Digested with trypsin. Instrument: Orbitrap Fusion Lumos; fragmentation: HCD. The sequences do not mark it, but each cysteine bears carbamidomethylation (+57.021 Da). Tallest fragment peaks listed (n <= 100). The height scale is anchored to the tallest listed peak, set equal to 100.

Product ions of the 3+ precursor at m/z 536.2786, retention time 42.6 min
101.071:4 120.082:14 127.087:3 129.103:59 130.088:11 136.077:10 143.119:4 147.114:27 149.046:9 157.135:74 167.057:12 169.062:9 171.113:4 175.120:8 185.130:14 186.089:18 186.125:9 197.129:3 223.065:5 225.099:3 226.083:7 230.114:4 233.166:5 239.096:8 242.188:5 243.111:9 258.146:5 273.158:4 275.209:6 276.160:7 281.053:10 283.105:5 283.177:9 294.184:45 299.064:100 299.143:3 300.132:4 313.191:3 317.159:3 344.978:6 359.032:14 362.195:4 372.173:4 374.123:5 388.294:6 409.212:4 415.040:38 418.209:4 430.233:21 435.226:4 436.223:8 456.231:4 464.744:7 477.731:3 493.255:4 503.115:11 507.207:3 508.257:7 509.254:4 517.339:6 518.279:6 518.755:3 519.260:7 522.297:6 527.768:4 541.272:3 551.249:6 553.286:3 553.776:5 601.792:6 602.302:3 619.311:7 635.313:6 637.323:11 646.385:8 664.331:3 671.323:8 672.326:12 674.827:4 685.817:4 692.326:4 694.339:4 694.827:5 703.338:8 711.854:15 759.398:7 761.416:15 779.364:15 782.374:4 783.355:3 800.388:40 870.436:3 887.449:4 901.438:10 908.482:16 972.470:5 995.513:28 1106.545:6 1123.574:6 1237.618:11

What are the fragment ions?
imm Q 101.071, imm F 120.082, y1-H2O 129.103, y1-NH3 130.088, y1 147.114, a2 157.135, b2 185.130, y2 275.209, GQN internal 300.132, DEE internal 374.123, y3 388.294, y4 517.339, y9-H2O^2+ 553.286, y9-NH3^2+ 553.776, y10^2+ 619.311, y5 646.385, y11-NH3^2+ 674.827, y12-NH3^2+ 703.338, y12^2+ 711.854, y13-H2O^2+ 759.398, y6 761.416, y7 908.482, y8 995.513, y9-NH3 1106.545, y9 1123.574, y10 1237.618

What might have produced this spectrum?
AIGQNQSFDEELKK
Posterior probability: 99%
Probable co-eluting peptide: SGKYDLDFK/2 at m/z 536.77, with b3 273.158, y2 294.184, y3 409.212, b4 436.223, y4 522.297, b5 551.249, y5 637.323, b7 779.364, y6 800.388